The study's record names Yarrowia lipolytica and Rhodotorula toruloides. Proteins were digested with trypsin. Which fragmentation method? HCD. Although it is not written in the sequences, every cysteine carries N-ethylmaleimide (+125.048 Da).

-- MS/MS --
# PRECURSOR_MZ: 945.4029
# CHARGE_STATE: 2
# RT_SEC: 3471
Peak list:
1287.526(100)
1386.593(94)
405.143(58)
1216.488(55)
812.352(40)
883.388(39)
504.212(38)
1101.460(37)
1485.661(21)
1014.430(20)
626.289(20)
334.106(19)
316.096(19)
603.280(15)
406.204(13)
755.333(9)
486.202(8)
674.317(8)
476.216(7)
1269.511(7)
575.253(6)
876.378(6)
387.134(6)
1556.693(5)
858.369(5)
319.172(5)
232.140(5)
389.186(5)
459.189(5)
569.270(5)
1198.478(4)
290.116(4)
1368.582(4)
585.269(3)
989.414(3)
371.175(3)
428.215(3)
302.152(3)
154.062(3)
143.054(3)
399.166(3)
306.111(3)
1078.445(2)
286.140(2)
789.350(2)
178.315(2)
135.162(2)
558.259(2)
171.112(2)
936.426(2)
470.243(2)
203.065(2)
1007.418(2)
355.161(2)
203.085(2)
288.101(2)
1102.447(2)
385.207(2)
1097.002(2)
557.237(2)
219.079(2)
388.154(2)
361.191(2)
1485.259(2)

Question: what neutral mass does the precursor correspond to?
Neutral mass = 2 × (m/z − 1.00728) = 1888.791 Da.

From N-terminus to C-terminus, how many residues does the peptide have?
19 residues in total.

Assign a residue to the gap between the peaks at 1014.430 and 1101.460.
Gap 87.030: serine (S), residue mass 87.032.

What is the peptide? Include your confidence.
DSMAVVADSMAGEGYSSGR - 99%

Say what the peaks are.
171.112: AV internal
203.065: b2
203.085: MA internal
219.079: SM internal
232.140: y2
286.140: VAD internal
290.116: SMA internal
302.152: MAV internal
306.111: a3
316.096: b3-H2O
319.172: y3
334.106: b3
385.207: VVAD internal
387.134: b4-H2O
389.186: SMAV internal
405.143: b4
406.204: y4
476.216: a5
486.202: b5-H2O
504.212: b5
569.270: y5
585.269: b6-H2O
603.280: b6
626.289: y6
674.317: b7
755.333: y7
789.350: b8
812.352: y8
858.369: b9-H2O
876.378: b9
883.388: y9
989.414: b10-H2O
1007.418: b10
1014.430: y10
1078.445: b11
1101.460: y11
1198.478: y12-H2O
1216.488: y12
1269.511: y13-H2O
1287.526: y13
1368.582: y14-H2O
1386.593: y14
1485.661: y15
1556.693: y16

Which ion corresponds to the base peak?
m/z: 1287.526 | Ion: y13 | Description: the last 13 residues (ADSMAGEGYSSGR), charge 1+